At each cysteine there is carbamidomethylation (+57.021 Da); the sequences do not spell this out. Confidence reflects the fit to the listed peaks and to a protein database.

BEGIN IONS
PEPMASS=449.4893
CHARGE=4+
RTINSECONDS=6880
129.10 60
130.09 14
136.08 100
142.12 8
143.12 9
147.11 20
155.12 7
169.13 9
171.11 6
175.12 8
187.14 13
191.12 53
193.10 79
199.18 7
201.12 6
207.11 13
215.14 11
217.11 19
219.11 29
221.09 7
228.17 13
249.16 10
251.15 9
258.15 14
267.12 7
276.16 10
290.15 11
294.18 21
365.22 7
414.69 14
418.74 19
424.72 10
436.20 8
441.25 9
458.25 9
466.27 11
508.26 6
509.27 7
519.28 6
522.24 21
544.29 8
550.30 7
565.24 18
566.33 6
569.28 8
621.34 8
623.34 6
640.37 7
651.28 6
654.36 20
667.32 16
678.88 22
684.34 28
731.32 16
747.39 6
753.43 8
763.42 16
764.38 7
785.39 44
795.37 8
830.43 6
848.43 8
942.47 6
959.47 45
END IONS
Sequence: GYAFAVVKPDLDKDEK, almost certain, 99%
Modifications: none
Formula: C82H127N19O26
Calculated monoisotopic mass: 1793.9200 Da
Precursor error: +4.5 ppm
Intensity explained: 41%
Backbone bonds with an ion: 8 of 15
Protein match: Outer membrane protein assembly factor BamA (bamA, O25369)
Position in protein: 363-378
Protein's organism: Helicobacter pylori
Residues the ladder does not order: G1-Y2, A3-F4, A5-V7, P9-D10, L11-D12, K13-D14
Peak identities:
y1-H2O: 129.10
y1-NH3: 130.09
imm(Y): 136.08
y1: 147.11
a2: 193.10
b2: 221.09
y2-H2O: 258.15
y2: 276.16
AFA internal: 290.15
b8++: 418.74
y4: 519.28
y9++: 544.29
y12++: 678.88
y6: 747.39
y8: 959.47

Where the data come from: The sample: organism: Helicobacter pylori. Protease for the digest: trypsin.